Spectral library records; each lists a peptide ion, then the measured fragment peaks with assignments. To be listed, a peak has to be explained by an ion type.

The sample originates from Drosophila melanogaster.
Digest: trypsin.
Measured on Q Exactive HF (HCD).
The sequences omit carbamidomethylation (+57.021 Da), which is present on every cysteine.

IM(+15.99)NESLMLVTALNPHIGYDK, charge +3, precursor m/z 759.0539
<pre>
201.123 15 <int. SL>
244.094 17 <int. NE>
261.127 20 <b2>
262.141 20 <y2>
311.170 15 <b3-CH4SO>
391.127 17 <int. M(+15.99)NE>
415.213 13 <y7(2+)>
482.224 36 <y4>
504.212 15 <b4>
595.310 33 <y5>
704.332 18 <b6>
732.369 33 <y6>
817.361 15 <b7-H2O>
818.340 16 <b7-NH3>
829.421 100 <y7>
835.366 32 <b7>
943.464 37 <y8>
948.448 15 <b8>
1056.547 44 <y9>
1127.584 31 <y10>
1228.628 77 <y11>
1327.694 50 <y12>
1440.785 20 <y13>
</pre>
Conf.: confident, 99%

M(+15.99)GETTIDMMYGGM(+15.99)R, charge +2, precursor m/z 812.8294
<pre>
141.066 26 <b2-CH4SO>
175.120 25 <y1>
205.064 88 <b2>
270.109 34 <b3-CH4SO>
334.107 89 <b3>
371.155 12 <b4-CH4SO>
372.199 19 <y4-CH4SO>
417.146 19 <b4-H2O>
435.154 17 <b4>
436.196 27 <y4>
518.192 14 <b5-H2O>
535.266 31 <y5-CH4SO>
599.267 35 <y5>
666.304 23 <y6-CH4SO>
730.300 25 <y6>
797.342 47 <y7-CH4SO>
861.342 29 <y7>
912.373 100 <y8-CH4SO>
976.372 57 <y8>
1025.460 49 <y9-CH4SO>
1089.454 35 <y9>
1126.507 46 <y10-CH4SO>
1190.510 26 <y10>
1227.554 69 <y11-CH4SO>
1291.558 28 <y11>
</pre>
Conf.: confident, 98%